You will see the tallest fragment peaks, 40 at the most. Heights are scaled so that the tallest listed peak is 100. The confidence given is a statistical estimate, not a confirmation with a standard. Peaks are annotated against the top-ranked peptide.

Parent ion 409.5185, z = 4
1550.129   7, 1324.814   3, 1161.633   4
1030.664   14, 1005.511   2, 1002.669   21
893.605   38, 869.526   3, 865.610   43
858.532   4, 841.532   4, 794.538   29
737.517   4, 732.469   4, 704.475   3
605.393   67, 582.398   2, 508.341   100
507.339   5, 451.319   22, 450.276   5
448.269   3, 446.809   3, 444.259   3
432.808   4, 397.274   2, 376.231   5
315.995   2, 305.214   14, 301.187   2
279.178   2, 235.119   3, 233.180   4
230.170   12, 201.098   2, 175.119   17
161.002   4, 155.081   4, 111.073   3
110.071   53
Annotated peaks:
  451.319 y1 +K(+304.21)
  508.341 y2 +G
  605.393 y3 +P
  737.517 b1 +(+304.21)-K(+304.21)
  794.538 b2 +G
  893.605 b3 +V
  1030.664 b4 +H
  865.610 a3
  1002.669 a4
  155.081 internal-PG
  235.119 internal-HP
  110.071 Imm-H
  305.214 whole tag
  111.073 Imm-H 13C
Interpretation: (+304.21)-K(+304.21)GVHPGK(+304.21) 0.99
Modified residues: a TMTpro tag on the N-terminus, a TMTpro tag on K1 and a TMTpro tag on K7
Calculated monoisotopic mass: 1634.0449 Da
Precursor mass error: -0.0 ppm
Measured neutral mass: 1634.045 Da

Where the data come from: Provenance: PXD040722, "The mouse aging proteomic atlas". Derived from Mus musculus. Conditions of this sample: strain: C57BL/6J; genotype: wild type; mixed in run: ages 6, 15, 24 and 30 months. The proteins had been digested by trypsin. Data were collected on Orbitrap Fusion Lumos.